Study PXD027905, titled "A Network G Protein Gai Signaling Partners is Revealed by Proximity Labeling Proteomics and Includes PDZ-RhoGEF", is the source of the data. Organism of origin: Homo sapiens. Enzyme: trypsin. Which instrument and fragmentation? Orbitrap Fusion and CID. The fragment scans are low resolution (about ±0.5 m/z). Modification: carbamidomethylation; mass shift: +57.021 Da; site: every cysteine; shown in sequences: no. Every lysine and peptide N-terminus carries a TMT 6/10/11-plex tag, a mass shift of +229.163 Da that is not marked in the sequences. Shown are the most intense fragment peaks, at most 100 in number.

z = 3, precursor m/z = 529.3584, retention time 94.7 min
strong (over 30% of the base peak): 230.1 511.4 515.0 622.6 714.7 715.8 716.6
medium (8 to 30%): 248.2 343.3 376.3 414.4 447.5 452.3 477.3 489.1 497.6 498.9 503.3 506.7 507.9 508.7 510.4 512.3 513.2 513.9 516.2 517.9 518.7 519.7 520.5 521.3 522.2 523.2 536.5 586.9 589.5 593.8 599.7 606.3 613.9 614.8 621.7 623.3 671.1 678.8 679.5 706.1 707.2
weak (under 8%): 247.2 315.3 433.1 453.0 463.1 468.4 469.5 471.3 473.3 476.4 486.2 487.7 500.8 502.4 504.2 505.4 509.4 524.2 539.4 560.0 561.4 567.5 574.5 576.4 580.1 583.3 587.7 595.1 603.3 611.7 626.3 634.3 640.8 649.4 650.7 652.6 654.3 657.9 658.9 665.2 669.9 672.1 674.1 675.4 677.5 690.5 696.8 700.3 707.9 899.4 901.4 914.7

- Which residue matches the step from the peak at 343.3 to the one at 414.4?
  The gap equals 71.1 and corresponds to alanine (A), which has a residue mass of 71.0.

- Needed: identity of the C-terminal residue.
  Lysine, symbol K.

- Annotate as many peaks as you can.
  376.3 = y1 +K, 452.3 = y4^2 +GLK, 536.5 = y6^2 +PA, 586.9 = y7^2 +T, 622.6 = y8^2 +A, 343.3 = b1 +L, 414.4 = b2 +A

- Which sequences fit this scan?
  LATPAGLKK 95%